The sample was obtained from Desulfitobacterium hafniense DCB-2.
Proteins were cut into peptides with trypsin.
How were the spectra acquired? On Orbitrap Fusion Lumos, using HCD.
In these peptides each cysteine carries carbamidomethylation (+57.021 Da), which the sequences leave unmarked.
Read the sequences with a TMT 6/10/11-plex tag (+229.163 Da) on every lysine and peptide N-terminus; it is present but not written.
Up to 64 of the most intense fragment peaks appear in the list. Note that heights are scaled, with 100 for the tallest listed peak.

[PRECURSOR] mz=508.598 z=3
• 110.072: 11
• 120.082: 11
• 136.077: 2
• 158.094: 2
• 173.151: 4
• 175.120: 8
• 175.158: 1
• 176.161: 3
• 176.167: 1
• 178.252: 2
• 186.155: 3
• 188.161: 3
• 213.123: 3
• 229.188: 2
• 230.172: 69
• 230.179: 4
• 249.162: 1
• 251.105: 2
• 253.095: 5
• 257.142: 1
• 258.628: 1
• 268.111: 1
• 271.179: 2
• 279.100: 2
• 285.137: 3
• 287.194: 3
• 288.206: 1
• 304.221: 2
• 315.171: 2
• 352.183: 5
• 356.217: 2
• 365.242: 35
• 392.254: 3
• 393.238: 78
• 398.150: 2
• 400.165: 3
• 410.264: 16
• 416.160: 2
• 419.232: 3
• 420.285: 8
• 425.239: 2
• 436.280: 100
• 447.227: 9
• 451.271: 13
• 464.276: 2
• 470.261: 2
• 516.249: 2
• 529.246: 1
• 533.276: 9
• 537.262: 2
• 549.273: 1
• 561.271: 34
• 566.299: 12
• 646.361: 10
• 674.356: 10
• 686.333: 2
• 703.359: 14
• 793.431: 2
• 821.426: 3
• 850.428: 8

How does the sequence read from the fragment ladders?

The precursor at m/z 508.598, charge 3+, has a neutral mass of 1522.772 Da.

y series, read from the C-terminus, beginning at water plus a proton (19.018):
y1 175.120: +156.102 = R
y2 288.206: +113.086 = L/I
y3 451.271: +163.065 = Y
y4 566.299: +115.028 = D
y5 703.359: +137.060 = H
y6 850.428: +147.069 = F
Last y ion to MH+: 673.35 = a gap, not read here

b series (read from the N-terminus; start 1.007, a proton):
b1 287.194: +286.187 = G with the terminal +229.16
b2 447.227: +160.033 = C(+57.02)
b3 561.271: +114.044 = N
b4 674.356: +113.085 = L/I
b5 821.426: +147.070 = F

The matched peptide reads GCNIFHDYLR and has a calculated mass of 1522.755 Da. The steps do not tell L from I, so the letters chosen there are not shown by the ladders.

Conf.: 0.99
Identified fragments: immonium H 110.07 | immonium F 120.08 | immonium Y 136.08 | y1-NH3 158.09 | y1 175.12 | cleaved tag 230.17 | y2-NH3 271.18 | b1 287.19 | y2 288.21 | y5^2+ 352.18 | internal FHD 400.17 | internal HDY 416.16 | a2 419.23 | b2 447.23 | y3 451.27 | internal HDYL 529.25 | a3 533.28 | b7^2+ 537.26 | y4-NH3 549.27 | b3 561.27 | y4 566.30 | a4 646.36 | b4 674.36 | y5-NH3 686.33 | y5 703.36 | a5 793.43 | b5 821.43 | y6 850.43